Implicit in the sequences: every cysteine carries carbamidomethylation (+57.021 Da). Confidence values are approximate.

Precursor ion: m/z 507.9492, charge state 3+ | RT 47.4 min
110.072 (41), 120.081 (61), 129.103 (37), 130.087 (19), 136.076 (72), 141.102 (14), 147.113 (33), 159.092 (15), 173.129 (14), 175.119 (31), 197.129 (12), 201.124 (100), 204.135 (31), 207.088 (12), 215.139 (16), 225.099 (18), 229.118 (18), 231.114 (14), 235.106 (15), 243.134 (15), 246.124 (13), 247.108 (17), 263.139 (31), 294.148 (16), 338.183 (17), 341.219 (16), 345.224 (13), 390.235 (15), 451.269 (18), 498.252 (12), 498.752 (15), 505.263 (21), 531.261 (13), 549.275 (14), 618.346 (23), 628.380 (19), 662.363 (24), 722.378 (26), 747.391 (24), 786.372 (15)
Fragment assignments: 147.113 is y1, 204.135 is y2, 390.235 is y4, 505.263 is y5, 618.346 is y6, 747.391 is y7, 549.275 is b5, 662.363 is b6, 129.103 is y1-18, 130.087 is y1-17, 338.183 is int(HSI), 451.269 is int(HSII), 110.072 is immonium H
ID: NPHSIIIELDSVGK
Confidence: very high, 99%
Precursor mass error: +3.9 ppm
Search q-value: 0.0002
Precursor neutral mass: 1520.826 Da
Residues whose order the peaks leave open: N1-I5, S11-V12

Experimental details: Digestion was done with trypsin. Acquired with HCD fragmentation.